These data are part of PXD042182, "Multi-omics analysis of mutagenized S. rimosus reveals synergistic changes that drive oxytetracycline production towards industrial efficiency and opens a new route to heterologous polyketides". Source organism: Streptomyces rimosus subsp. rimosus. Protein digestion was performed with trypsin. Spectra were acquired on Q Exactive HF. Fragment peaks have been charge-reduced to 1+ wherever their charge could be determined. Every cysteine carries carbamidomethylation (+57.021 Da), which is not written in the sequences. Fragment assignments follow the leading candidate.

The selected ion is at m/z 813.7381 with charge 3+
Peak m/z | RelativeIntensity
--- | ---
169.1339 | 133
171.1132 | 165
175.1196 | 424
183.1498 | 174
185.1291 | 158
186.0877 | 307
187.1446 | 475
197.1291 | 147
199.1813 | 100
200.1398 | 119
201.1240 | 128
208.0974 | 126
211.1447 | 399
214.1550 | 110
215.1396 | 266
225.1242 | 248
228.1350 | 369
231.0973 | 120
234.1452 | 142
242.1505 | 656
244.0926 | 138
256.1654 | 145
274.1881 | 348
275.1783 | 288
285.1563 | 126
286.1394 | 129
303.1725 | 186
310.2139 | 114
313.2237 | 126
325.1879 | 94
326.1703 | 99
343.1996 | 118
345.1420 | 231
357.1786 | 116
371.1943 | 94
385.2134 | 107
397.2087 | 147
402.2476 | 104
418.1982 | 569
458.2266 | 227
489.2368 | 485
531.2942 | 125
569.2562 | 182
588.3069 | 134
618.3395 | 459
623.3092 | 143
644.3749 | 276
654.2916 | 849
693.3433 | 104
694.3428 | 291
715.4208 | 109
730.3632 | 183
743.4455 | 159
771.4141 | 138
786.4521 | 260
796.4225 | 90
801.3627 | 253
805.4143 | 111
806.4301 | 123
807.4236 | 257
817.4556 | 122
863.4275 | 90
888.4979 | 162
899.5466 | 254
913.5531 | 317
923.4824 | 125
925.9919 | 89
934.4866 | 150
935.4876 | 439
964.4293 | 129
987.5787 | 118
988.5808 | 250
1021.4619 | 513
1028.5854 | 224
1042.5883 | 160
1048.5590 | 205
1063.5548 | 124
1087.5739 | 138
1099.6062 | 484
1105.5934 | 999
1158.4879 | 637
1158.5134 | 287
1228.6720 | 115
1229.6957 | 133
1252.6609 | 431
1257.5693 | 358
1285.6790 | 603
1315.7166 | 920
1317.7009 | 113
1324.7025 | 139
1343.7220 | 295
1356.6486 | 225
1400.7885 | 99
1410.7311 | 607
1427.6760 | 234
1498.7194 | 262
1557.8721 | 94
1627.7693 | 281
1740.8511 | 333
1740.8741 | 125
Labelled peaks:
234.1452	y2 +SK
397.2087	y3 +Y
654.2916	y5 +PC
801.3627	y6 +F
964.4293	y7 +Y
1021.4619	y8 +G
1158.5134	y9 +H
1257.5693	y10 +V
1356.6486	y11 +V
1427.6760	y12 +A
1498.7194	y13 +A
1627.7693	y14 +E
1740.8511	y15 +L
242.1505	b2 +LQ
343.1996	b3 +T
225.1242	b2-NH3
325.1879	b3-H2O
326.1703	b3-NH3
569.2562	b5-NH3
923.4824	b8-H2O
214.1550	a2
345.1420	int(TEN)
357.1786	int(ENL)
371.1943	int(EAAV)
458.2266	int(TENL)
Sequences that fit:
1. LQTENLLEAAVVHGYFPCYSK: near certain, 99%
Monoisotopic mass: 2438.1940 Da
Explained intensity: 26%
Cleavages seen: 15 of 20
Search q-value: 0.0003
Neutral mass: 2438.192 Da
Residues whose order the peaks leave open: L1-Q2, E4-L6, P17-C18, S20-K21